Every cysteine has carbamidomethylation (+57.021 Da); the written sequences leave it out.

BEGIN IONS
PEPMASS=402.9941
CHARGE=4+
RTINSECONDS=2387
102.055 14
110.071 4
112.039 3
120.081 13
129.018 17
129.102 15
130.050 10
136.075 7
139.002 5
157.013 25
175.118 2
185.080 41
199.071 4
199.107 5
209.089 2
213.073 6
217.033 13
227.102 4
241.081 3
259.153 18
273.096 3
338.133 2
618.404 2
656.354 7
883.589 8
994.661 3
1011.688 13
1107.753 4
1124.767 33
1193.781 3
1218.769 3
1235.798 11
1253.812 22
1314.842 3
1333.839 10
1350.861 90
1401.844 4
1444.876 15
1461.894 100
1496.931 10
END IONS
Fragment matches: {"y1": 175.118, "y7": 883.589, "y8": 1011.688, "y9": 1124.767, "y10": 1253.812, "y11": 1350.861, "b1": 130.050, "y8-NH3": 994.661, "y9-NH3": 1107.753, "y10-H2O": 1235.798, "y10-H2O++": 618.404, "y11-NH3": 1333.839, "y12-H2O": 1461.894, "b2-H2O": 241.081, "b3-H2O": 338.133, "a1": 102.055, "internal EP-CO": 199.107, "internal EP-H2O": 209.089, "internal EP": 227.102}
Best match: [+42.0106]-SEPELKLVARRIR
ID confidence: almost certain
Modifications: acetylation on the N-terminus; Elemental formula: C70H125N23O20; Error: +0.1 ppm; Share of listed intensity explained: 61%; Cleavages seen: 7 of 12; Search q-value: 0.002; Species: Mus musculus; Neutral mass: 1607.947 Da; Stretches of unproven order: L7-I12

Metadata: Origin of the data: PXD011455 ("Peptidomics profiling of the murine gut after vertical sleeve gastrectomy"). The sample analysed here came from Mus musculus. Sample conditions: extract: 80% acetonitrile supernatant, HLB solid phase extraction, reduced and alkylated peptides. The peptides were measured without protease digestion. The experiment used Q Exactive as its mass spectrometer.